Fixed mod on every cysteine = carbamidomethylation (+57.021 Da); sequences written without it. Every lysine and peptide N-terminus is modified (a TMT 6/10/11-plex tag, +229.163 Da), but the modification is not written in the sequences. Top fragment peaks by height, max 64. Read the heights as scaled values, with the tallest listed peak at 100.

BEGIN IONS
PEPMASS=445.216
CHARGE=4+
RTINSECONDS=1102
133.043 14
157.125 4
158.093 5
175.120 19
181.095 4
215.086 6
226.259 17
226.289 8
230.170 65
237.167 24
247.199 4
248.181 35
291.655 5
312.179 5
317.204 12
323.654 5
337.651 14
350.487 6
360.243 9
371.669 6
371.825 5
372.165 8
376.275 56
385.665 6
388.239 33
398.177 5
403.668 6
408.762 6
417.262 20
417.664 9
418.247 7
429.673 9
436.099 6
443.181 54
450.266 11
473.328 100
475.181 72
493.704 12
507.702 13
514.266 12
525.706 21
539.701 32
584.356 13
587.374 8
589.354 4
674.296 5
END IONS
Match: M[+15.9949]HCCDEVQPK (prob. 99%)
Modifications: oxidation on M1
Chemical formula: C67[13C]8H122N18[15N]2O23S3
Calculated mass: 1776.8363 Da
Intensity explained: 54%
Backbone bonds with an ion: 7 of 9
Protein match: DNA replication licensing factor MCM6 (MCM6, Q14566)
Location: 634-643
Species: Homo sapiens
Neutral mass: 1776.835 Da
Order not shown by the fragments: M1-H2, V7-Q8
Marked peaks: y2 473.328, b5^2 475.181, cleaved tag 230.170, y1 376.275, b6^2 539.701, y2^2 237.167, C(cam) immonium 133.043, b3^2 337.651, y3-NH3 584.356, b2 514.266, b2-CH4SO 450.266, b4^2 417.664, internal CCD 436.099, b3 674.296

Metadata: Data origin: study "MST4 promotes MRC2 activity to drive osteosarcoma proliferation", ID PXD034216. Organism: Homo sapiens. The sample: strain: SaOS-2; material: osteosarcoma cells; tmt mix: MST4 overexpression and empty vector control, three replicates each. Digestion protease: trypsin. Data were collected with HCD fragmentation on Orbitrap Fusion.